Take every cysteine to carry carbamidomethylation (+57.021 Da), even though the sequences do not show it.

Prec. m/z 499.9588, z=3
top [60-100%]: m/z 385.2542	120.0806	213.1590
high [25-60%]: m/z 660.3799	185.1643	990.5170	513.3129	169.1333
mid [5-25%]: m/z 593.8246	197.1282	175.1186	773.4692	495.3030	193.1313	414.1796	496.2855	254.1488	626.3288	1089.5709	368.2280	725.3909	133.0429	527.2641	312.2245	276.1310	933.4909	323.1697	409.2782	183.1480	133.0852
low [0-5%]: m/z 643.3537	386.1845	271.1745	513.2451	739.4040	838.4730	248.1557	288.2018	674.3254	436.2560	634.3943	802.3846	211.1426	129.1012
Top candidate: LVVPVGCLFQPLR [0.99]
PTMs: only the fixed ones; Chemical formula: C70H116N18O16S; Protein: Protein transport protein SEC23 (NEZAVI_LOCUS3191, A0A9P0E633); Species: Nezara viridula; Order taken from the database: L1-V2
Matched peaks:
imm(F)	120.0806
imm(C(cam))	133.0429
VP-CO internal	169.1333
y1	175.1186
PL-CO internal	183.1480
a2	185.1643
y3++	193.1313
VP internal	197.1282
PL internal	211.1426
b2	213.1590
PVG internal	254.1488
y2-NH3	271.1745
FQ internal	276.1310
y2	288.2018
b3	312.2245
y3-NH3	368.2280
y3	385.2542
b4	409.2782
PVGC internal	414.1796
y4-H2O	495.3030
y4-NH3	496.2855
y4	513.3129
PVGCL internal	527.2641
y10++	593.8246
y11++	643.3537
y5	660.3799
PVGCLF internal	674.3254
b7	725.3909
y6	773.4692
b8	838.4730
y7	933.4909
y8	990.5170
y9	1089.5709

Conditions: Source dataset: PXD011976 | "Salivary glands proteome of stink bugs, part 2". Sample: Nezara viridula. Sample conditions: material: salivary glands; sex and stage: mature female; extract: soluble protein extract, trypsin digest. Proteolysis: trypsin. Spectra were acquired on Q Exactive Plus.